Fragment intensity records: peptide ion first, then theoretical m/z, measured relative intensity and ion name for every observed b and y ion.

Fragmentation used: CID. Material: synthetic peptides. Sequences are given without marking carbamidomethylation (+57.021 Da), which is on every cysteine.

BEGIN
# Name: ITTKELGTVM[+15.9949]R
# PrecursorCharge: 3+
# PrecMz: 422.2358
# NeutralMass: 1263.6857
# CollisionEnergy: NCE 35
175.119|1 [y1], 215.139|13 [b2], 322.154|2 [y2], 343.708|2 [b6(2+)]
472.277|1 [b9(2+)], 475.260|1 [y8(2+)], 522.270|1 [y4], 525.784|100 [y9(2+)]
573.324|1 [b5], 579.292|2 [y5]
END

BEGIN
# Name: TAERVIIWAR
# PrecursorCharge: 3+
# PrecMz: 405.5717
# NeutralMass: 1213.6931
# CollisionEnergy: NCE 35
173.092|8 [b2], 175.119|1 [y1], 216.621|4 [y3(2+)], 246.156|6 [y2]
273.163|9 [y4(2+)], 279.156|4 [b5(2+)], 329.705|2 [y5(2+)], 335.698|27 [b6(2+)]
379.240|1 [y6(2+)], 392.240|18 [b7(2+)], 432.235|35 [y3], 457.290|2 [y7(2+)]
458.236|3 [b4], 485.279|4 [b8(2+)], 521.811|100 [y8(2+)], 545.319|33 [y4]
557.304|22 [b5], 658.404|2 [y5], 670.388|15 [b6], 783.472|3 [b7]
END